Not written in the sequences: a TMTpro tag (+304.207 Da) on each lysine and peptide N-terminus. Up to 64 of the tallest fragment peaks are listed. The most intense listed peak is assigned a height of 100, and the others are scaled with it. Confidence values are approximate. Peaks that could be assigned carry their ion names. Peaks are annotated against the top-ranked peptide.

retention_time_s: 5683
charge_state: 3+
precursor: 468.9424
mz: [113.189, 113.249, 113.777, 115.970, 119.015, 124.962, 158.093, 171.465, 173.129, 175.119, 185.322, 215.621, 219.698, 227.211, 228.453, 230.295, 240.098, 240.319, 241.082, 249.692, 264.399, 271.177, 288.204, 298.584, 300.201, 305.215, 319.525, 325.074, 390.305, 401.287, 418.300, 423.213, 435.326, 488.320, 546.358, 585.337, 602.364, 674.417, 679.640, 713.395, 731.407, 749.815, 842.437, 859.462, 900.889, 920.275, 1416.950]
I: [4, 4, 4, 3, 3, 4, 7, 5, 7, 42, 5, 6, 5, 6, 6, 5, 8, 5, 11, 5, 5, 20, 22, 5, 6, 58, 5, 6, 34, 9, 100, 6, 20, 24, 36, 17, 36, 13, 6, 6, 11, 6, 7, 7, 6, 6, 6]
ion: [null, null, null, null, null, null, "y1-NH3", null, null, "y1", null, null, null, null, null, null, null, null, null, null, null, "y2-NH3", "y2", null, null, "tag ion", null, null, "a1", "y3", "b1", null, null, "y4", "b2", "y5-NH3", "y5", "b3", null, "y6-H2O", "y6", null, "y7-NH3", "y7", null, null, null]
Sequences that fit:
1) LQQENSILR 99%
Modified residues: only the fixed ones | Calculated mass: 1403.8057 Da | Precursor error: -0.2 ppm | Intensity explained: 71% | Cleavages seen: 8 of 8 | From protein: Ribosome-binding protein 1 (Rrbp1, Q99PL5) | Residues: 1001-1009 | Protein's organism: Mus musculus

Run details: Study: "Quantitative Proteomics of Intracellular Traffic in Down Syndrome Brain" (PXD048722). The sample analysed here came from Mus musculus. Conditions of this sample: strain: Ts65Dn x B6C3F1 offspring; material: cerebral cortex synaptic fraction; extract: Triton-insoluble synaptic fraction. Proteolytic enzyme: trypsin. Instrument of acquisition: Orbitrap Fusion.